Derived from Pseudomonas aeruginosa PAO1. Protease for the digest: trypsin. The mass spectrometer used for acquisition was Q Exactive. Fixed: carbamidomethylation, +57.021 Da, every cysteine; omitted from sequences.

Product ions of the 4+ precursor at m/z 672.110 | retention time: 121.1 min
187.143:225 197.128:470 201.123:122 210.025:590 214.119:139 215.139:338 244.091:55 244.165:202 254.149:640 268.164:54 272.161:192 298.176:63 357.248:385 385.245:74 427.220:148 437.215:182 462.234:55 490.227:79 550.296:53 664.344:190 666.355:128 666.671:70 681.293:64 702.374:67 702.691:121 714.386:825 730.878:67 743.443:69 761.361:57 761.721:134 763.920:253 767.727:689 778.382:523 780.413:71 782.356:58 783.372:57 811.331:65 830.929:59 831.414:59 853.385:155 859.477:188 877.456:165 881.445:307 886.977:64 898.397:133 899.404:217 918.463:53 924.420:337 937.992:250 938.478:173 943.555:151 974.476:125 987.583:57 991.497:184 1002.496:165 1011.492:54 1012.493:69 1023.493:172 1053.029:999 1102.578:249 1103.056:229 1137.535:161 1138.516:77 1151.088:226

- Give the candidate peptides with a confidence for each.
    LTGIPVTELTAEEREKLLQMEER: 99%

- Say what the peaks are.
  a2 187.143; b2-H2O 197.128; VT internal 201.123; b2 215.139; a3 244.165; b3-H2O 254.149; GIP internal 268.164; b3 272.161; PVT internal 298.176; a4 357.248; b4 385.245; PVTE internal 427.220; y10^2 666.355; y11^2 730.878; y19^3 767.727; y13^2 830.929; y14^2 881.445; y7 918.463; y15^2 937.992; y16^2 1002.496; y17^2 1053.029; y18^2 1102.578; y19^2 1151.088